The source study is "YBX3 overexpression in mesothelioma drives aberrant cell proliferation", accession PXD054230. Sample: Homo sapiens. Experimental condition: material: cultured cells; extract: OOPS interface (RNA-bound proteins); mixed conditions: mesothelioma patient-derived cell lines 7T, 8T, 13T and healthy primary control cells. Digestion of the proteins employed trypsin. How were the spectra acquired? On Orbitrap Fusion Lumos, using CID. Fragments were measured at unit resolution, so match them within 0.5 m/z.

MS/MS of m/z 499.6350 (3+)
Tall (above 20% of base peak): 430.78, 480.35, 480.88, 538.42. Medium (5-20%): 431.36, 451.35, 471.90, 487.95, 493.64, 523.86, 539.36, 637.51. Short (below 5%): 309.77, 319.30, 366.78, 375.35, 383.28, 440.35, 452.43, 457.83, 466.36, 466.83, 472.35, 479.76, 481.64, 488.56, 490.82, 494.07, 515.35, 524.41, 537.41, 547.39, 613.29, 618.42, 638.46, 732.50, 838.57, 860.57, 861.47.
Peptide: (tmtpro)-ELANQVSK(tmtpro)
Confidence: 0.99
Not ruled out: n/a
Mods: a TMTpro tag on the N-terminus and a TMTpro tag on K8 | Formula: C53[13C]14H115N13[15N]4O20 | Monoisotopic mass: 1495.8855 Da | Share of listed intensity explained: 67% | Bonds covered: 5 of 7 | Species: Homo sapiens | Neutral mass: 1495.883 Da | Order not fixed by the main ion series: E1-A3
Fragment matches:
451.35,y1
538.42,y2
637.51,y3
319.30,y3 2+
618.42,b3
732.50,b4
860.57,b5
430.78,b5 2+
480.35,b6 2+
452.43,y1 13C
539.36,y2 13C
638.46,y3 13C
861.47,b5 13C